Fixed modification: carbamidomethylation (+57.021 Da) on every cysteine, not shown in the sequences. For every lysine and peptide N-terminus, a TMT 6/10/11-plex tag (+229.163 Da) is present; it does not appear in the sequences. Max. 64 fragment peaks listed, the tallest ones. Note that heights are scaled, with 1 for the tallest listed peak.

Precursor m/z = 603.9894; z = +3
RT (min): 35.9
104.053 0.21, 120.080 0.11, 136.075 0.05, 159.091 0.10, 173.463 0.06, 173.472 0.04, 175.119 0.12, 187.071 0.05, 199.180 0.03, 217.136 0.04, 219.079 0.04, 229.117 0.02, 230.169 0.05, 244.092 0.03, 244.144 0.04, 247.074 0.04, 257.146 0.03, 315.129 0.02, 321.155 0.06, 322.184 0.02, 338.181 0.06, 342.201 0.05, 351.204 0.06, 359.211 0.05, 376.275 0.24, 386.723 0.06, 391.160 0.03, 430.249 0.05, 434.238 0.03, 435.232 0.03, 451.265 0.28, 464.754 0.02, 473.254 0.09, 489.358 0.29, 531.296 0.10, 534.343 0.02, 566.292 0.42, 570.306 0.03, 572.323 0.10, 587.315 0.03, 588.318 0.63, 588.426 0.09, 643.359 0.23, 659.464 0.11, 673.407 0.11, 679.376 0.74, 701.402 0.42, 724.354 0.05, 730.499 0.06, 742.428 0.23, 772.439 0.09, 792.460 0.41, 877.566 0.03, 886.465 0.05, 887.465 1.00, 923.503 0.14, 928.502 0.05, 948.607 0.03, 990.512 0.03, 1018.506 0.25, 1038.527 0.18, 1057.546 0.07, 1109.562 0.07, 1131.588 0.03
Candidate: EATGLADMLLDLYR
Confidence in the match: almost certain
Formula: C77[13C]4H133N18[15N]O25S | Calculated monoisotopic mass: 1808.9545 Da | Matched intensity: 70% | Bonds covered: 13 of 13 | Source protein: DUF1941 family protein (CTHT_0070050, G0SHH6) | Taxon: Chaetomium thermophilum | Neutral mass: 1808.946 Da
Identified fragments: 887.47 -> b7; 679.38 -> y5; 588.32 -> b4; 566.29 -> y4; 701.40 -> b5; 792.46 -> y6; 451.27 -> y3; 1018.51 -> b8; 104.05 -> M immonium; 1038.53 -> y8; 923.50 -> y7; 175.12 -> y1; 673.41 -> a5; 531.30 -> b3; 772.44 -> b6; 1109.56 -> y9; 338.18 -> y2; 321.16 -> y2-NH3; 430.25 -> b2; 230.17 -> tag ion; 359.21 -> b1; 187.07 -> AD internal; 136.08 -> Y immonium; 342.20 -> LLD internal; 247.07 -> DM internal; 219.08 -> DM-CO internal; 434.24 -> y3-NH3; 990.51 -> a8; 570.31 -> b4-H2O; 1131.59 -> b9; 229.12 -> LD internal

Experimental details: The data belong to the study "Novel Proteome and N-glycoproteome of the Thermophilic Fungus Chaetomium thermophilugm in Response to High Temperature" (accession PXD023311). The sample was sourced from Thermochaetoides thermophila. The sample: strain: CGMCC 3.17990; material: mycelium; medium: CCM medium; time: 3 days growth; temperature: 30, 50 and 55 °C mixed in one TMT set; fraction: 6. The digest was prepared with trypsin. Mass spectrometer Q Exactive Plus, fragmentation HCD.